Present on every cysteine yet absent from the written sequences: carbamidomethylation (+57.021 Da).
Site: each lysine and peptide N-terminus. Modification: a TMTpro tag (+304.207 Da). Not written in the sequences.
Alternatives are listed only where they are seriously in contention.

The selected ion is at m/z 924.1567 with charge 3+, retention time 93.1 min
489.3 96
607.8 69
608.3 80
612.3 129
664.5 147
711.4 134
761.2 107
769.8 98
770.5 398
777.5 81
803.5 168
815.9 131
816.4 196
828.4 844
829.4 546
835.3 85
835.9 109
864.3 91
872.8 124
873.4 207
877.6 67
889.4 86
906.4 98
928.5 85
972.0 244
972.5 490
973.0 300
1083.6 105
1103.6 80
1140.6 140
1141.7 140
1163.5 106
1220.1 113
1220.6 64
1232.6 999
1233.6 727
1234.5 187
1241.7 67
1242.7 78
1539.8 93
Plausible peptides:
1) ALPTEADTEPAETGGVVPWVLSAR (confidence 0.90)
Modified residues: only the fixed ones
Precursor error: -1.0 ppm
Neutral mass: 2769.448 Da
Order not shown by the fragments: A1-L2, P3-T8, P10-E12, P18-V20, S22-R24
Marked peaks:
y7: 828.4
y10: 1083.6
y11: 1140.6
y12: 1241.7
y15^2: 769.8
y22^2: 1141.7
b2: 489.3
b8: 1103.6
b9: 1232.6
b13^2: 815.9
b15^2: 873.4
b17^2: 972.5
b20^2: 1163.5
b21^2: 1220.1
b14-H2O^2: 835.3
y7+i: 829.4
b9+i: 1233.6

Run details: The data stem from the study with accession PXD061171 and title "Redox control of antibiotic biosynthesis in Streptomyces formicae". The sample was taken from Streptomyces formicae. The digest was prepared with trypsin. The peptide ions were fragmented by CID; the mass spectrometer was Orbitrap Eclipse. Fragments were measured at unit resolution, so match them within 0.5 m/z.